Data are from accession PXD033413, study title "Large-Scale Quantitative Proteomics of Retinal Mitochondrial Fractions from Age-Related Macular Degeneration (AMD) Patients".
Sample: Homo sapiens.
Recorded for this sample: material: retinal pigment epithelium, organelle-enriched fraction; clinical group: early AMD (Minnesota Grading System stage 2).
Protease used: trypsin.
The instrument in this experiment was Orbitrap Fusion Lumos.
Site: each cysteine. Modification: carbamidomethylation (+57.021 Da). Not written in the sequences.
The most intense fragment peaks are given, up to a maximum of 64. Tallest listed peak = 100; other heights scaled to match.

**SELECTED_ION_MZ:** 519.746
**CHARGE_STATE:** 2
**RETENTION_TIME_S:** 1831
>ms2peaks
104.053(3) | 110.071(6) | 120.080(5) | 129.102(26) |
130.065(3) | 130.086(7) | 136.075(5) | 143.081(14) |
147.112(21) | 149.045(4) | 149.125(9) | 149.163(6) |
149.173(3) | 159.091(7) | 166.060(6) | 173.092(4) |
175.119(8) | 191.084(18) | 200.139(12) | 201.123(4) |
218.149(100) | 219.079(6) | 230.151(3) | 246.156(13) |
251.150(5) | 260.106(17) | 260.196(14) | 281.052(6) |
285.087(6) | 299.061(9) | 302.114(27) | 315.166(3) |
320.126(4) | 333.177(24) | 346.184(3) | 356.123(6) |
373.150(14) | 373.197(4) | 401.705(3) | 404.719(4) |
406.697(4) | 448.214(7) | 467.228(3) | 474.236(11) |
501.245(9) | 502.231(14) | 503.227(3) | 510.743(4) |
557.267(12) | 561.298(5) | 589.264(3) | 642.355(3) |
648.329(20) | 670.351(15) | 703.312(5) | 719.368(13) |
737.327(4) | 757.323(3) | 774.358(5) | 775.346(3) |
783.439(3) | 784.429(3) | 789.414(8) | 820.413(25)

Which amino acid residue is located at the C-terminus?
Arginine [R].

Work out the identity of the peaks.
imm M 104.053
y1 175.119
a2 191.084
b2 219.079
y2 246.156
b3-H2O 302.114
b3 320.126
b4-H2O 373.150
y8-H2O++ 401.705
y4 448.214
y9-H2O++ 467.228
parent-H2O++ 510.743
y5 561.298
y6 648.329
y7 719.368
y8 820.413

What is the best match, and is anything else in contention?
* SMTASLSDAR (confidence 99%)

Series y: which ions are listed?
y1, y2, y4, y5, y6, y7 and y8.

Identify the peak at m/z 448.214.
m/z 448.214 is due to y4, that is, the last 4 residues (SDAR), charge 1+.

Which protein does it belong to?
Protein transport protein Sec24A (SEC24A, O95486), residues 855 to 864.